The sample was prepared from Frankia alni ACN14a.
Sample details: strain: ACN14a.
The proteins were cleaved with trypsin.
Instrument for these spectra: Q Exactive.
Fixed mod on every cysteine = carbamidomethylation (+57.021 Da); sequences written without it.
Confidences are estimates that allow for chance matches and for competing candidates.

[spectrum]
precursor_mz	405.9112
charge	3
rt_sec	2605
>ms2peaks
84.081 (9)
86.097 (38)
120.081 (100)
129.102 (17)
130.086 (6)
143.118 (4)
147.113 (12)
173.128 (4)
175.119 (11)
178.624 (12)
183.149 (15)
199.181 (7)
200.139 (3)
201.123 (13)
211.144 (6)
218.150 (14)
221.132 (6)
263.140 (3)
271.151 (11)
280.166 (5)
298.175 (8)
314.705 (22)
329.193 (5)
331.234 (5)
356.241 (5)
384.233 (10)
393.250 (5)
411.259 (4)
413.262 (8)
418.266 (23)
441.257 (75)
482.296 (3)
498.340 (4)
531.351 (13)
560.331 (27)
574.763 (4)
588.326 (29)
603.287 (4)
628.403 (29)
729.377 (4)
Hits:
* RNIGFPLSLAK 99%
Mods: none | Molecular formula: C56H94N16O14 | Monoisotopic mass: 1214.7135 Da | Matched intensity: 89% | Backbone bonds with an ion: 9 of 10 | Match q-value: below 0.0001 | Protein: Sugar transport protein (ABC superfamily, atp_bind) (N-terminal) putative phenotypic repressor of mal operon (C-terminal) (FRAAL3762, Q0RJA7) | Residues: 95-105 | Organism: Frankia alni | Order not shown by the fragments: R1-N2
Annotated peaks: imm K-NH3 84.081; imm L/I 86.097; imm F 120.081; y1-H2O 129.102; y1-NH3 130.086; y1 147.113; int PL-CO 183.149; y2-H2O 200.139; y2-NH3 201.123; int PL 211.144; y2 218.150; b4^2+ 221.132; b2 271.151; int PLS-H2O 280.166; int PLS 298.175; y6^2+ 314.705; y3 331.234; a3 356.241; b3 384.233; int PLSL 411.259; a4 413.262; y4 418.266; b4 441.257; int PLSLA 482.296; y5 531.351; a5 560.331; b5 588.326; y6 628.403